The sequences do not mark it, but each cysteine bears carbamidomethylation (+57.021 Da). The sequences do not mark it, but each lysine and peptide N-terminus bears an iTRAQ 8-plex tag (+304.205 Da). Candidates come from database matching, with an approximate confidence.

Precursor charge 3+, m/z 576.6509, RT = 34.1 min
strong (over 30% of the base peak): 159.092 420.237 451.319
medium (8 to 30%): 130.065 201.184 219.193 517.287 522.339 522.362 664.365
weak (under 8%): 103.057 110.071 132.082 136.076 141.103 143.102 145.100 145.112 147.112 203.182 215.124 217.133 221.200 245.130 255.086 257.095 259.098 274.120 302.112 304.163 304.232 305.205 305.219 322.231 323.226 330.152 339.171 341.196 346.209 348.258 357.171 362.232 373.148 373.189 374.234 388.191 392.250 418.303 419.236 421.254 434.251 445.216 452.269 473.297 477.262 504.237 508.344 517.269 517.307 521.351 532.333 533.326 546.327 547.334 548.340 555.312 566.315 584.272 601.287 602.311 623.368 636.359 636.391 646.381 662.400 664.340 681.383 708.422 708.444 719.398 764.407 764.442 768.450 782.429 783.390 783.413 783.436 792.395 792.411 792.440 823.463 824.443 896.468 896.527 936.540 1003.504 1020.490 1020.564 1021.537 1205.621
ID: DPFQLDWAK - 0.99
Mods: only the fixed ones
Elemental formula: C67[13C]14H122N18[15N]2O21
Calculated mass: 1726.9504 Da
Matched intensity: 47%
Bond coverage: 8 of 8
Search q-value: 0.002
Measured neutral mass: 1726.931 Da
Order not fixed by the main ion series: none
Peak labels:
159.092 immonium W
217.133 int PF-CO
245.130 int PF
274.120 int DW-CO
302.112 int DW
346.209 y3-NH3++
373.148 int DWA
373.189 int PFQ
392.250 a1
420.237 b1
451.319 y1
517.287 b2
522.362 y2
636.359 a3
664.365 b3
708.444 y3
792.411 b4
823.463 y4
936.540 y5
1003.504 b6-NH3

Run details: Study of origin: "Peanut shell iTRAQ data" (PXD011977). Source organism: Arachis hypogaea. Conditions of this sample: run type: fraction series; material: shell; extract: high-pH reversed-phase peptide fraction; itraq channels: mixed treatment conditions. enzyme=trypsin. Instrument | TripleTOF 5600.